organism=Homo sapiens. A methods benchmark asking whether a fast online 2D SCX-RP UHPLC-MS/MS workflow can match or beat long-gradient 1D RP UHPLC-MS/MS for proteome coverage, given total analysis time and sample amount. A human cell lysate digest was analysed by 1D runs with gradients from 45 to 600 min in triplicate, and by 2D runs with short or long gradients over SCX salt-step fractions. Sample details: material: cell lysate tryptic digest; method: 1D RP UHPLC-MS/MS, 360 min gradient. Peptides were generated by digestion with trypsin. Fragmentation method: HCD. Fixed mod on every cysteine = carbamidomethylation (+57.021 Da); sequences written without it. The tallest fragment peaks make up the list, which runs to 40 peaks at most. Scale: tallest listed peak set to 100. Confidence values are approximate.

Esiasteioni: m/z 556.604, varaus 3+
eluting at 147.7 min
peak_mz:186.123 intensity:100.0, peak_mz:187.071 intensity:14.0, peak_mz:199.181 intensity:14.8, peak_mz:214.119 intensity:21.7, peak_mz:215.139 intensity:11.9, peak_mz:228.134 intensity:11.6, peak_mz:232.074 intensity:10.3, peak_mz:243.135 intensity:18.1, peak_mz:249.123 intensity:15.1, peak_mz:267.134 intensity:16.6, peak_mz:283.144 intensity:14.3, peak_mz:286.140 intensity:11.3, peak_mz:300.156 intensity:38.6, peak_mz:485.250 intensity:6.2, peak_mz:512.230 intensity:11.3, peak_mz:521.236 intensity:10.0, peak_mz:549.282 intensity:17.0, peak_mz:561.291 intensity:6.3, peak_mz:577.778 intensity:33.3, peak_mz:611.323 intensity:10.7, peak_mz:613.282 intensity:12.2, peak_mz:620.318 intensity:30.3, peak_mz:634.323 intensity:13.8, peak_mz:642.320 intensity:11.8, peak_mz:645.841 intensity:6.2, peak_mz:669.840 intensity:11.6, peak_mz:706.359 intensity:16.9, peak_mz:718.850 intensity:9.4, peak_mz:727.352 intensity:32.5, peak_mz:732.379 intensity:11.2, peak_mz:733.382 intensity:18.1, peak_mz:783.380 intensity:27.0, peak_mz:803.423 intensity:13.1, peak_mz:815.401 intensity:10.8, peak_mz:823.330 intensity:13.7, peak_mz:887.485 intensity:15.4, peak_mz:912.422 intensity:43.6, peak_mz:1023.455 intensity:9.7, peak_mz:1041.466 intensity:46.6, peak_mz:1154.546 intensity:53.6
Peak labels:
- a2+, 186.12
- DA internal, 187.07
- b2+, 214.12
- LE-CO internal, 215.14
- LE internal, 243.14
- VDA internal, 286.14
- DAI internal, 300.16
- y8-H2O++, 512.23
- y8++, 521.24
- y4+, 549.28
- y9++, 577.78
- y5+, 620.32
- y10++, 634.32
- y11++, 669.84
- y12++, 727.35
- y6+, 783.38
- y7+, 912.42
- y8-H2O+, 1023.46
- y8+, 1041.47
- y9+, 1154.55
What it could be:
1. NVDAILEEYANCKK as its M+1 isotope	50%
2. N(+0.98)VDAILEEYANCKK	40%
Either deamidation, or the instrument picked a heavier isotope.
Protein match: Mortality factor 4-like protein 2 (MORF4L2, Q15014) | Residues: 154-167 | Precursor neutral mass: 1666.790 Da (M+1 peak)